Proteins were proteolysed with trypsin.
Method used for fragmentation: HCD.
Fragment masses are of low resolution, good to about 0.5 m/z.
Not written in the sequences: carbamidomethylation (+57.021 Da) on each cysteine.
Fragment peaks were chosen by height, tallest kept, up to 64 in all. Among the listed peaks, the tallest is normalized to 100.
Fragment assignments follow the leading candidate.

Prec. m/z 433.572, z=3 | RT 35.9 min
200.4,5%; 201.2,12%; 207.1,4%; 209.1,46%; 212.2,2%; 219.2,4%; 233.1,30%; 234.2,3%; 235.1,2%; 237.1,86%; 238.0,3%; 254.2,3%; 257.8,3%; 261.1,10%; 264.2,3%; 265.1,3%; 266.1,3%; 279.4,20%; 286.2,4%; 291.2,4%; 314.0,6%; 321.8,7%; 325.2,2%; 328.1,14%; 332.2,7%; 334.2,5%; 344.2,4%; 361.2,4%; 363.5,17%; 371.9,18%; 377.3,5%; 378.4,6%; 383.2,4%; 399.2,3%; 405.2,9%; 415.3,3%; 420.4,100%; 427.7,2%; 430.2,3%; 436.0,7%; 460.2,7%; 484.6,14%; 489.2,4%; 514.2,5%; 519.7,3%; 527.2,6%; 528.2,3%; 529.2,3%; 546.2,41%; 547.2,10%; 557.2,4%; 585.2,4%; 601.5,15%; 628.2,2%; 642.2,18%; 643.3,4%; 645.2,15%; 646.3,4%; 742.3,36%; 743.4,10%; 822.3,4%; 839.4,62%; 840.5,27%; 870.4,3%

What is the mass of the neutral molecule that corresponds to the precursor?
With 1.00728 as the proton mass, (m/z − 1.00728) × 3 = 1297.694 Da.

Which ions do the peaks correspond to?
361.2 is y2 +WR; 489.2 is y3 +Q; 546.2 is y4 +G; 645.2 is y5 +V; 742.3 is y6 +P; 371.9 is y6++; 839.4 is y7 +P; 420.4 is y7++; 484.6 is y8++ +K; 519.7 is y9++ +A; 601.5 is y10++ +Y; 261.1 is b2 +PY; 332.2 is b3 +A; 460.2 is b4 +K; 557.2 is b5 +P; 279.4 is b5++; 328.1 is b6++ +P; 377.3 is b7++ +V; 233.1 is a2; 547.2 is y4 isotope; 646.3 is y5 isotope; 743.4 is y6 isotope; 840.5 is y7 isotope

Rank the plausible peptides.
  PYAKPPVGQWR	0.99

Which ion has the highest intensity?
What appears at m/z 420.4 is y7++, namely the last 7 residues (PPVGQWR), charge 2+.

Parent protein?
Para-nitrobenzyl esterase (pnbA, P37967), residues 28 to 38.

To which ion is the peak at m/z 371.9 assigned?
m/z 371.9, ion y6++, the last 6 residues (PVGQWR), charge 2+.

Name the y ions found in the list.
y2, y3, y4, y5, y6, y7, y8, y9 and y10.